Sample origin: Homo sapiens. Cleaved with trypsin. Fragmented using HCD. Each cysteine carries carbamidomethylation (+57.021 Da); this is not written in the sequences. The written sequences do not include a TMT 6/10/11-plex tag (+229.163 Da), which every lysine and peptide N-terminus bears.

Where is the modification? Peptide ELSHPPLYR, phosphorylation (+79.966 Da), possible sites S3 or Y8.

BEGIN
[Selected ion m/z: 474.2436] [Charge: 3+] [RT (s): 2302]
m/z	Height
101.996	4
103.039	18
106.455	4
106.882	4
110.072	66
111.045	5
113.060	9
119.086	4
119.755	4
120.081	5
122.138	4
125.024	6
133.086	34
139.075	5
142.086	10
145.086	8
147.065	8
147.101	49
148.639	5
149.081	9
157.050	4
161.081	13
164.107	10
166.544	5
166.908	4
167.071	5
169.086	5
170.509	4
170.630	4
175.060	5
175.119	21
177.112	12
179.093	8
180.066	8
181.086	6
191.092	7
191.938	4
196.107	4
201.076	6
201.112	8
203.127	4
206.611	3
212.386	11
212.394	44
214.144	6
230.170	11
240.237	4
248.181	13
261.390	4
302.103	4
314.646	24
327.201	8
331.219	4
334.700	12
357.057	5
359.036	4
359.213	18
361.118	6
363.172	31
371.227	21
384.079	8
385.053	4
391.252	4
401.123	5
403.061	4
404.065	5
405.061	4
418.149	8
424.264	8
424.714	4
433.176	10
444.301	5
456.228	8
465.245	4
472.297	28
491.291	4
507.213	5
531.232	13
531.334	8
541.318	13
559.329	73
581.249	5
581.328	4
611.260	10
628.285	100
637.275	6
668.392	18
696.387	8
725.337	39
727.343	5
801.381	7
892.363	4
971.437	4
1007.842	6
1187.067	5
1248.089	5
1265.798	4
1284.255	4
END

Result: site Y8, ELSHPPLY[Phospho]R. Judged by b3 at 559.329, y4 at 628.285 and y5 at 725.337, the fit is to Y8 and not to S3.

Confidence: 99%
Ions assigned:
  175.119 y1 +R
  418.149 y2 +Y[Phospho]
  531.232 y3 +L
  628.285 y4 +P
  314.646 y4++
  725.337 y5 +P
  363.172 y5++
  359.213 b1 +E
  472.297 b2 +L
  559.329 b3 +S
  696.387 b4 +H
  401.123 y2-NH3
  611.260 y4-NH3
  541.318 b3-H2O
  331.219 a1
  444.301 a2
  531.334 a3
  668.392 a4
  110.072 imm(H)
  230.170 intact tag